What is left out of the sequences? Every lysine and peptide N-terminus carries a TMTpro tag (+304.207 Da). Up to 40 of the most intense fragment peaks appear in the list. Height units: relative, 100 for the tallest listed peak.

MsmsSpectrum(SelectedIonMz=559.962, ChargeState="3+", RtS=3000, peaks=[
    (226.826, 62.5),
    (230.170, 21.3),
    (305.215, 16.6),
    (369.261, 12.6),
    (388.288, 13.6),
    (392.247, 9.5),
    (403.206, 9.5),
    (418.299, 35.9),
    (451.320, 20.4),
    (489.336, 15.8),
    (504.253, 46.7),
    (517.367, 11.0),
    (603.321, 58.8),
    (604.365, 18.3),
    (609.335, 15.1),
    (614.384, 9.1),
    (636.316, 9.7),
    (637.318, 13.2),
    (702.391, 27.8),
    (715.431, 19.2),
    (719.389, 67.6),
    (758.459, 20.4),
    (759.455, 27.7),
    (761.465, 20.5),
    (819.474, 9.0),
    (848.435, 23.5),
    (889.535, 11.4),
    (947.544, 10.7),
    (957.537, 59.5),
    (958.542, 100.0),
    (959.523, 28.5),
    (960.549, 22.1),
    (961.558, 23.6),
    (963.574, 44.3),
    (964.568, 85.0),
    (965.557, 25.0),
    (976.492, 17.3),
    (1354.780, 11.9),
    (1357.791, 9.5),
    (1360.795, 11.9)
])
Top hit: LADDEQVVTNGGR [99%]
PTMs: only the fixed ones
Chemical formula: C63[13C]7H117N19[15N]2O26
Share of listed intensity explained: 31%
Backbone bonds with an ion: 9 of 12
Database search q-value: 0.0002
Neutral mass: 1676.864 Da
Order not fixed by the main ion series: N10-R13
Assignments:
y4: 403.206
y5: 504.253
y6: 603.321
y7: 702.391
b1: 418.299
b2: 489.336
b3: 604.365
b4: 719.389
b5: 848.435
b6: 976.492
tag ion: 305.215

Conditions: The protease here was trypsin. Source instrument: Orbitrap Fusion Lumos.